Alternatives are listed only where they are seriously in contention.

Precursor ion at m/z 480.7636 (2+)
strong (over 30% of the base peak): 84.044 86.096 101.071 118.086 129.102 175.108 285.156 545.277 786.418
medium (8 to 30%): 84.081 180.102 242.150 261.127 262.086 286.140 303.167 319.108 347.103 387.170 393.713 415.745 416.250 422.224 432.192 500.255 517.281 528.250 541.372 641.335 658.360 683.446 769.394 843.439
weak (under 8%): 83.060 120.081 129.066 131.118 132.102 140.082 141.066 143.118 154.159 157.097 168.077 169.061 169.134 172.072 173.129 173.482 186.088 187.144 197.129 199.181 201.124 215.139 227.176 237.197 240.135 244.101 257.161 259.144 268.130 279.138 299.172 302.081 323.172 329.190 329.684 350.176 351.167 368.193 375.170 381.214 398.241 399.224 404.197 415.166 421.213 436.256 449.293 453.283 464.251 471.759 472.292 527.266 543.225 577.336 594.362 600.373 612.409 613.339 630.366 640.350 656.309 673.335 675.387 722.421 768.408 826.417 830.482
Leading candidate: LM(+15.99)NGLIQGV [0.99]
Precursor error: +1.7 ppm
Cleavages seen: 7 of 8
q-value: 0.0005
Ions assigned:
ion	m/z
immonium Q-NH3	84.044
immonium L/I	86.096
immonium Q	101.071
y_1	118.086
y_2-H2O	157.097
int(NG)	172.072
y_2	175.108
int(QG)	186.088
b_2-CH4SO	197.129
int(LI-CO)	199.181
int(LI)	227.176
int(IQ)	242.150
b_2	261.127
int(M(+15.99)N)	262.086
y_3-H2O	285.156
y_3-NH3	286.140
int(IQG)	299.172
y_3	303.167
int(M(+15.99)NG)	319.108
b_4-CH4SO	368.193
b_3	375.170
y_4-H2O	398.241
y_4-NH3	399.224
a_4	404.197
b_4-NH3	415.166
y_4	416.250
b_4	432.192
parent-H2O^2	471.759
a_5	517.281
b_5-H2O	527.266
b_5-NH3	528.250
b_5	545.277
b_6-CH4SO	594.362
a_6	630.366
b_6-H2O	640.350
b_6-NH3	641.335
b_6	658.360
b_7-CH4SO	722.421
b_7-H2O	768.408
b_7-NH3	769.394
b_7	786.418
b_8-NH3	826.417
b_8	843.439
Probable co-eluting peptide: KLSLVAAM(+15.99)L (2+), giving y_1 132.102, y_2 279.138, y_3 350.176, y_4 421.213, b_5 541.372, b_6 612.409, b_7 683.446, b_8 830.482

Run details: Source organism: Homo sapiens. Recorded for this sample: run type: fraction series; strain: SK-N-MC expressing HLA-A*02:01; material: cells; health: Ewing sarcoma; treatment: interferon gamma; dose: 100 IU/mL; time: 24 h; extract: HLA class I peptides (bb7.2 immunoprecipitation); fraction: 4. The peptides were analyzed without enzymatic digestion. The measurements used Orbitrap Fusion as the mass spectrometer and HCD for fragmentation.